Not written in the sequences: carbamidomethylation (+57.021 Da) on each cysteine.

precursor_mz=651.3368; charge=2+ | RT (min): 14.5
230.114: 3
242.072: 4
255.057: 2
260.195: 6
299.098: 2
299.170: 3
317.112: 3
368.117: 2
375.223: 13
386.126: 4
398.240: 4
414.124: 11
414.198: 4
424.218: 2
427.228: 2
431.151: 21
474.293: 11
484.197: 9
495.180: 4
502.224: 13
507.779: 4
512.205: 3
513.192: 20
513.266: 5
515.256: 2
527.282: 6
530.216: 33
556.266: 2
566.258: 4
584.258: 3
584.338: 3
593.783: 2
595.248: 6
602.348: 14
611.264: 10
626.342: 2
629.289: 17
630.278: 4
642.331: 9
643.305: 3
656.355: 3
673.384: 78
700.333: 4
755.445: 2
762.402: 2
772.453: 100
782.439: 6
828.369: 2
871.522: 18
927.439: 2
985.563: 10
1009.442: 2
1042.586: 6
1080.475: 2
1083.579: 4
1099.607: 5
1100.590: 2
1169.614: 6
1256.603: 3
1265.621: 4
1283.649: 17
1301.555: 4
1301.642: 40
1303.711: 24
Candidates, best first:
1. DSGGNVVAQVDLK	0.99
Modifications: none | Elemental formula: C54H92N16O21 | Precursor neutral mass: 1300.659 Da | Order not shown by the fragments: D1-S2, L12-K13
Annotated peaks: 260.195 is y2 | 375.223 is y3 | 474.293 is y4 | 602.348 is y5 | 673.384 is y6 | 772.453 is y7 | 871.522 is y8 | 985.563 is y9 | 1042.586 is y10 | 1099.607 is y11 | 317.112 is b4 | 431.151 is b5 | 530.216 is b6 | 629.289 is b7 | 700.333 is b8 | 927.439 is b10 | 584.338 is y5-H2O | 656.355 is y6-NH3 | 1169.614 is y12-NH3 | 242.072 is b3-H2O | 299.098 is b4-H2O | 414.124 is b5-NH3 | 512.205 is b6-H2O | 513.192 is b6-NH3 | 502.224 is a6 | 642.331 is precursor-H2O²⁺ | 299.170 is internal-VAQ | 398.240 is internal-VVAQ | 414.198 is internal-AQVD

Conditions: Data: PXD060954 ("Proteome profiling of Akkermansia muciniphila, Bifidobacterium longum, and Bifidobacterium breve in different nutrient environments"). The sample under study is from Akkermansia muciniphila ATCC BAA-835. Experimental condition: strain: ATCC BAA-835; treatment: monoculture; medium: BHI base medium; material: cell pellet; time: 24 h. The peptides result from digestion with trypsin. MS/MS acquired on timsTOF Pro.